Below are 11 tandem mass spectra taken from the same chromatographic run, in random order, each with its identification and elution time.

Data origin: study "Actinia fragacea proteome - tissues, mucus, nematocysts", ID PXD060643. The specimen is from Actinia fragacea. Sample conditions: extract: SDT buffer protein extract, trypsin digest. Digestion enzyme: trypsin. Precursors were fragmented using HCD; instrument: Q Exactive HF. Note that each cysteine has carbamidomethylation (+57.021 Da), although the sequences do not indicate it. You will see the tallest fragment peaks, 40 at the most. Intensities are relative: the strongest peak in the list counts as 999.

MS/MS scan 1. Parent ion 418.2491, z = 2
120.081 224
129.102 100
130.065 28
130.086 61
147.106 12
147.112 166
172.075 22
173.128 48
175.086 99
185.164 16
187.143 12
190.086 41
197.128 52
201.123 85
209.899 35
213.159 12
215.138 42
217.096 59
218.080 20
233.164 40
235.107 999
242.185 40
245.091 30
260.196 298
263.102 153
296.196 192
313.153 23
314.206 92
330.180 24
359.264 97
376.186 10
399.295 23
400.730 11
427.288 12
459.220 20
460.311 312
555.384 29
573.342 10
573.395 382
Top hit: DFITVLK (0.98)
Peak identities:
147.112 → y1
260.196 → y2
359.264 → y3
460.311 → y4
573.395 → y5
263.102 → b2
376.186 → b3
129.102 → y1-H2O
130.086 → y1-NH3
242.185 → y2-H2O
555.384 → y5-H2O
245.091 → b2-H2O
459.220 → b4-H2O
235.107 → a2
173.128 → TV-CO internal
185.164 → VL-CO internal
187.143 → IT-CO internal
197.128 → IT-H2O internal
201.123 → TV internal
213.159 → VL internal
215.138 → IT internal
296.196 → ITV-H2O internal
314.206 → ITV internal
427.288 → ITVL internal
120.081 → Imm-F
RT: 51.9 min

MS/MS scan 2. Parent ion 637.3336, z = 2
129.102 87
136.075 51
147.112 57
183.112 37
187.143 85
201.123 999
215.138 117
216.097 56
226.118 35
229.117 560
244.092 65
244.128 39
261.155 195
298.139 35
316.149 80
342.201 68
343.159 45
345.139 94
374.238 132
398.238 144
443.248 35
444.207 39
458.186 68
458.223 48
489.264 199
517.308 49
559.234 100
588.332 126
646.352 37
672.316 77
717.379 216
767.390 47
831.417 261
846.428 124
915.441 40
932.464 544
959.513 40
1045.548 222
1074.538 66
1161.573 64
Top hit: DIITNEVDLNK (0.99)
Peak identities:
147.112 → y1
261.155 → y2
374.238 → y3
489.264 → y4
588.332 → y5
717.379 → y6
831.417 → y7
932.464 → y8
1045.548 → y9
229.117 → b2
342.201 → b3
443.248 → b4
129.102 → y1-H2O
244.128 → y2-NH3
915.441 → y8-NH3
458.223 → y8-NH3++
767.390 → b7-H2O
201.123 → a2
187.143 → IT-CO internal
215.138 → IT internal
216.097 → TN internal
244.092 → NE internal
343.159 → NEV internal
345.139 → TNE internal
444.207 → TNEV internal
458.186 → NEVD internal
RT: 44.7 min

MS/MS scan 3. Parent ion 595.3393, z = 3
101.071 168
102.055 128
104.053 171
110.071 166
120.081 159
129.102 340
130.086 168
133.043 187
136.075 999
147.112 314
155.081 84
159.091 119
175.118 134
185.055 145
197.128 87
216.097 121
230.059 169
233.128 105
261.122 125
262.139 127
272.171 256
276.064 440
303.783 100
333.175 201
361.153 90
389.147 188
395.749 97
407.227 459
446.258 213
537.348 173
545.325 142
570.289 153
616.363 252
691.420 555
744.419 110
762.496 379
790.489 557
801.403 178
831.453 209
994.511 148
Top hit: GIRPLPGVYSQAVIADK (0.99)
Peak identities:
147.112 → y1
262.139 → y2
333.175 → y3
446.258 → y4
545.325 → y5
616.363 → y6
744.419 → y7
831.453 → y8
994.511 → y9
537.348 → b5
691.420 → b7
790.489 → b8
395.749 → b8++
129.102 → y1-H2O
130.086 → y1-NH3
407.227 → y8-H2O++
762.496 → a8
155.081 → PG internal
216.097 → SQ internal
101.071 → Imm-Q
136.075 → Imm-Y
RT: 43.4 min

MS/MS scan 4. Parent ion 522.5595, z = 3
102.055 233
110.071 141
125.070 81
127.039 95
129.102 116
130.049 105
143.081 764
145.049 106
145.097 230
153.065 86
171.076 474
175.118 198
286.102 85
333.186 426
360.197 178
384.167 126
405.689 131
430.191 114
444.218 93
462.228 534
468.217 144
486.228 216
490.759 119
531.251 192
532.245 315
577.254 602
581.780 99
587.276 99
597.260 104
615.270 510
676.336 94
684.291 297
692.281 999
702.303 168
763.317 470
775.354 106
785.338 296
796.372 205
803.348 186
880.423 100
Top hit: EREAESTADDESAR (0.99)
Peak identities:
175.118 → y1
333.186 → y3
462.228 → y4
577.254 → y5
692.281 → y6
763.317 → y7
486.228 → b4
615.270 → b5
702.303 → b6
803.348 → b7
444.218 → y4-H2O
468.217 → b4-H2O
597.260 → b5-H2O
684.291 → b6-H2O
785.338 → b7-H2O
102.055 → a1
587.276 → a5
775.354 → a7
RT: 8.3 min

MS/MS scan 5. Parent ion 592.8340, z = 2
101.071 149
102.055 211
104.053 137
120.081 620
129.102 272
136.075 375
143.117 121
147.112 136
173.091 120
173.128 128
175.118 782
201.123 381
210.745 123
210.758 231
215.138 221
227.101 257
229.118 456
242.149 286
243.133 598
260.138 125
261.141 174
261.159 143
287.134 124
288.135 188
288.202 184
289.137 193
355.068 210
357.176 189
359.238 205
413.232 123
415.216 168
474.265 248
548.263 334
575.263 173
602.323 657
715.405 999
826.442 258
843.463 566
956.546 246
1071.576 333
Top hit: IDIQIQDALR (0.99)
Peak identities:
175.118 → y1
288.202 → y2
359.238 → y3
474.265 → y4
602.323 → y5
715.405 → y6
843.463 → y7
956.546 → y8
1071.576 → y9
229.118 → b2
413.232 → y7-H2O++
201.123 → a2
242.149 → IQ internal
357.176 → DIQ internal
101.071 → Imm-Q
RT: 52.9 min

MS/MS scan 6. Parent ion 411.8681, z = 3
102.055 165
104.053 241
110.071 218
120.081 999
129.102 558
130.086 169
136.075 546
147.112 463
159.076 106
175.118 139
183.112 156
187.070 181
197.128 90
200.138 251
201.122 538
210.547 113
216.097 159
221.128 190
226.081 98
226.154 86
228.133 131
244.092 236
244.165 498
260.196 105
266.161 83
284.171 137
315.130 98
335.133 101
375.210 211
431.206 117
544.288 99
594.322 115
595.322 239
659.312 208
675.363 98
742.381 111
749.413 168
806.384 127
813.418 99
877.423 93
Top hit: INEAFDLM(ox)HK (0.99)
Peak identities:
147.112 → y1
284.171 → y2
431.206 → y3
544.288 → y4
659.312 → y5
806.384 → y6
877.423 → y7
228.133 → b2
129.102 → y1-H2O
130.086 → y1-NH3
266.161 → y2-H2O
595.322 → y5-CH4SO
742.381 → y6-CH4SO
813.418 → y7-CH4SO
200.138 → a2
315.130 → NEA internal
102.055 → Imm-E
104.053 → Imm-M
110.071 → Imm-H
120.081 → Imm-F
RT: 26.6 min

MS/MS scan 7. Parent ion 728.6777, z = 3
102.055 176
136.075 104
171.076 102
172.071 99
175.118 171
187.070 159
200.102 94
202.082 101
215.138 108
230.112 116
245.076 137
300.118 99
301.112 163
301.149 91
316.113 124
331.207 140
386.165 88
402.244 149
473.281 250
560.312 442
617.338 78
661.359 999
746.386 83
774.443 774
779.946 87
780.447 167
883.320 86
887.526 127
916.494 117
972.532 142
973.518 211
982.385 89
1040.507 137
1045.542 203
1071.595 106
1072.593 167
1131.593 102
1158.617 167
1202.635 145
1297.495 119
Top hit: NSVGSDCYVADEIITSAAGVR (0.99)
Peak identities:
175.118 → y1
331.207 → y3
402.244 → y4
473.281 → y5
560.312 → y6
661.359 → y7
774.443 → y8
887.526 → y9
1131.593 → y11
1202.635 → y12
202.082 → b2
301.149 → b3
883.320 → b8
982.385 → b9
1297.495 → b12
187.070 → AD internal
200.102 → AAG internal
215.138 → IT internal
230.112 → SAA internal
245.076 → DE internal
316.113 → ADE internal
102.055 → Imm-E
136.075 → Imm-Y
RT: 65.9 min

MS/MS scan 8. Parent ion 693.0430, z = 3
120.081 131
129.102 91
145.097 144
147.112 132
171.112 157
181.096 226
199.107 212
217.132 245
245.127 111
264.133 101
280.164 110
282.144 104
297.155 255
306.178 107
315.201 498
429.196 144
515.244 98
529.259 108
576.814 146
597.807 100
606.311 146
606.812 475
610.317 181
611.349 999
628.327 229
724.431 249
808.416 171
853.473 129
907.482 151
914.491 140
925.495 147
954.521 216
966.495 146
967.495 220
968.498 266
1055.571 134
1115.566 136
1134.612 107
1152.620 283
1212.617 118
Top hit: VGGTAELPTVPTTELPAQPAK (0.99)
Peak identities:
147.112 → y1
315.201 → y3
611.349 → y6
306.178 → y6++
724.431 → y7
853.473 → y8
954.521 → y9
1055.571 → y10
1152.620 → y11
576.814 → y11++
515.244 → b6
628.327 → b7
925.495 → b10
1134.612 → y11-H2O
297.155 → b4-H2O
610.317 → b7-H2O
808.416 → b9-H2O
907.482 → b10-H2O
129.102 → a2
171.112 → PT-CO internal
181.096 → PT-H2O internal
199.107 → PT internal
429.196 → PTTE internal
RT: 52.5 min

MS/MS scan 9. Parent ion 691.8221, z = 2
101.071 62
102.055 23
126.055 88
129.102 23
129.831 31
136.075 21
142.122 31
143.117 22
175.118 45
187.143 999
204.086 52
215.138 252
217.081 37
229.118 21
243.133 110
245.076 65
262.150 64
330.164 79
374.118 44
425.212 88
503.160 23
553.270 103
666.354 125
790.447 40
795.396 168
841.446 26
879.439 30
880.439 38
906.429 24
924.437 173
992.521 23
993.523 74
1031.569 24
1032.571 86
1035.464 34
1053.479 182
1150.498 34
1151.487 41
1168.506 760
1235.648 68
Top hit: TIDEEELQYSR (0.99)
Peak identities:
175.118 → y1
262.150 → y2
425.212 → y3
553.270 → y4
666.354 → y5
795.396 → y6
924.437 → y7
1053.479 → y8
1168.506 → y9
215.138 → b2
330.164 → b3
906.429 → y7-H2O
1035.464 → y8-H2O
1150.498 → y9-H2O
1151.487 → y9-NH3
187.143 → a2
217.081 → DE-CO internal
229.118 → ID internal
243.133 → EL internal
245.076 → DE internal
374.118 → DEE internal
503.160 → DEEE internal
101.071 → Imm-Q
102.055 → Imm-E
136.075 → Imm-Y
RT: 33.3 min

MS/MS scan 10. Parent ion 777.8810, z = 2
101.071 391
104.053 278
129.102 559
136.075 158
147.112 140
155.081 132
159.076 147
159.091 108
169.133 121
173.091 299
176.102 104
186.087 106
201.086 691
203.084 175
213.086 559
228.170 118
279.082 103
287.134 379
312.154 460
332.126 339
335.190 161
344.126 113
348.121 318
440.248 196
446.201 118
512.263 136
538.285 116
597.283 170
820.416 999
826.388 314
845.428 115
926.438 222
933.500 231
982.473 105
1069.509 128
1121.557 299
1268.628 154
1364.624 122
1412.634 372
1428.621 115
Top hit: TGQFGMIPANYVEK (0.99)
Peak identities:
147.112 → y1
538.285 → y4
820.416 → y7
933.500 → y8
1121.557 → y10
1268.628 → y11
159.076 → b2
287.134 → b3
129.102 → y1-H2O
446.201 → PANY internal
101.071 → Imm-Q
104.053 → Imm-M
136.075 → Imm-Y
RT: 51.2 min

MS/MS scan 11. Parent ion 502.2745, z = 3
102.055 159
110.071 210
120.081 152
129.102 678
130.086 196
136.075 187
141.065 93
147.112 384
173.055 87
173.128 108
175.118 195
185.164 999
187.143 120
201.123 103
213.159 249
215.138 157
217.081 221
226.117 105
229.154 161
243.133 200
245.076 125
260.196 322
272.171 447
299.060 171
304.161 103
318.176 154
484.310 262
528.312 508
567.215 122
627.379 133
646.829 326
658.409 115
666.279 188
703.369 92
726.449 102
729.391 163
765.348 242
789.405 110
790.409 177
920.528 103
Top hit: VIDEQGHVVPLGNK (0.99)
Peak identities:
147.112 → y1
318.176 → y3
528.312 → y5
627.379 → y6
726.449 → y7
920.528 → y9
646.829 → y12++
703.369 → y13++
213.159 → b2
129.102 → y1-H2O
130.086 → y1-NH3
185.164 → a2
102.055 → Imm-E
110.071 → Imm-H
RT: 26.7 min